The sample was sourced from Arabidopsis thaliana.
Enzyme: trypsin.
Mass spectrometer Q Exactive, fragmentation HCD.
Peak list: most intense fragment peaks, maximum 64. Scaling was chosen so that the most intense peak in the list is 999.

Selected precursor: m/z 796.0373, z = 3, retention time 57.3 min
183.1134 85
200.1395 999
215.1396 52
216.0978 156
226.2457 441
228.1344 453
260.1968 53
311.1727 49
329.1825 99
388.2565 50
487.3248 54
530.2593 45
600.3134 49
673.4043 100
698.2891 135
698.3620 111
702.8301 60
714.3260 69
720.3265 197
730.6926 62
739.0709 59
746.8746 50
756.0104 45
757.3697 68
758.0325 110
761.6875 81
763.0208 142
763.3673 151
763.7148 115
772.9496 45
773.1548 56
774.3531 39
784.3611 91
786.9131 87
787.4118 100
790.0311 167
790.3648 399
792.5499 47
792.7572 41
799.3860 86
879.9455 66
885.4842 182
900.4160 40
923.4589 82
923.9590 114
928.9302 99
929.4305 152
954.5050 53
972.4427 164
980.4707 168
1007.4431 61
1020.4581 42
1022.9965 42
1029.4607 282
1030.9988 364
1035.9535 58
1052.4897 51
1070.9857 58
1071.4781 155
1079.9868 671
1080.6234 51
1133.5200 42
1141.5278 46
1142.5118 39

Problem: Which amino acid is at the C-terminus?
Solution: Lysine, written K.

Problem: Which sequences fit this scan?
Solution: NLTNSGSDSSDKKS(+79.97)PDWVQLK
Probability correct: 98%

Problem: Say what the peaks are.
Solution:
a(2)	200.1395
int LT	215.1396
int TN	216.0978
b(2)	228.1344
y(2)	260.1968
b(3)-H2O	311.1727
b(3)	329.1825
y(3)	388.2565
y(4)	487.3248
b(5)	530.2593
y(5)	673.4043
y(19)³⁺	720.3265
prec-H2O³⁺	790.0311
prec-NH3³⁺	790.3648
y(13)²⁺	799.3860
y(16)-H3PO4²⁺	879.9455
y(7)	885.4842
y(15)²⁺	900.4160
y(17)-H3PO4²⁺	923.4589
y(17)-H3PO4²⁺ isotope	923.9590
y(16)²⁺	928.9302
y(16)²⁺ isotope	929.4305
y(8)-H3PO4	954.5050
y(17)²⁺	972.4427
y(18)-H3PO4²⁺	980.4707
y(18)-H2O²⁺	1020.4581
y(18)²⁺	1029.4607
y(19)-H3PO4²⁺	1030.9988
y(8)	1052.4897
y(19)-H2O²⁺	1070.9857
y(19)-NH3²⁺	1071.4781
y(19)²⁺	1079.9868